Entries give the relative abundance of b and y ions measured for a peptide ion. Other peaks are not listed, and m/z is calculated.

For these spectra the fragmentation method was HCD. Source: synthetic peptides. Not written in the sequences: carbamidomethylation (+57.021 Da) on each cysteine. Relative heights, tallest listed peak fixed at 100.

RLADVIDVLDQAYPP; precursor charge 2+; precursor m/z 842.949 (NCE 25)
116.071 3 y1
213.123 100 y2
376.187 3 y3
441.756 2 b8 2+
555.811 2 b10 2+
619.841 5 b11 2+
655.359 14 b12 2+
736.891 1 b13 2+
783.436 3 b7
785.417 2 b14 2+
882.504 4 b8
995.588 2 b9
1110.615 3 b10
1238.674 1 b11
1309.711 5 b12
1472.774 49 b13

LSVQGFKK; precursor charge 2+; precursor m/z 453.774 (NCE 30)
147.113 25 y1
201.123 41 b2
275.208 18 y2
304.182 3 y5 2+
353.716 23 y6 2+
380.721 6 b7 2+
397.232 36 y7 2+
422.276 5 y3
428.250 2 b4
479.298 47 y4
485.272 2 b5
607.356 47 y5
706.425 74 y6
760.435 18 b7
793.457 100 y7

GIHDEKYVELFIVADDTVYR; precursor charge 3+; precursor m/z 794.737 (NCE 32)
171.113 2 b2
175.119 11 y1
308.172 11 b3
338.182 5 y2
423.199 7 b4
437.251 2 y3
471.738 5 b8 2+
536.259 11 b9 2+
538.298 27 y4
552.241 8 b5
592.801 27 b10 2+
653.325 29 y5
666.335 37 b11 2+
680.336 7 b6
722.877 9 b12 2+
768.352 46 y6
839.389 100 y7
843.400 9 b7
938.458 98 y8
942.468 9 b8
1051.542 38 y9
1071.510 11 b9
1184.595 11 b10
1198.610 17 y10
1311.694 4 y11
1331.663 9 b11
1444.747 2 b12

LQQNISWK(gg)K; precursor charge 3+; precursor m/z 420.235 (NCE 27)
147.113 15 y1
242.150 33 b2
288.169 4 y3 2+
331.685 5 y4 2+
370.208 18 b3
389.251 40 y2
484.251 66 b4
509.277 4 y7 2+
575.330 56 y3
597.336 16 b5
662.362 100 y4
775.446 8 y5
889.489 5 y6

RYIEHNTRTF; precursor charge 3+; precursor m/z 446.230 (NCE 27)
166.086 21 y1
267.134 2 y2
320.172 4 b2
350.182 53 b5 2+
388.196 31 y6 2+
407.204 22 b6 2+
423.235 6 y3
433.256 19 b3
452.717 3 y7 2+
457.728 3 b7 2+
524.283 41 y4
562.298 100 b4
638.326 99 y5
699.357 8 b5
775.385 14 y6
904.427 3 y7

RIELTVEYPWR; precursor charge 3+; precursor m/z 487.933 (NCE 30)
175.119 21 y1
229.629 26 y3 2+
270.192 2 b2
307.187 2 b5 2+
311.161 7 y4 2+
361.198 11 y2
399.235 21 b3
458.251 100 y3
512.319 28 b4
613.367 61 b5
621.314 67 y4
712.435 42 b6
750.357 78 y5
841.478 56 b7
849.425 15 y6
1004.541 2 b8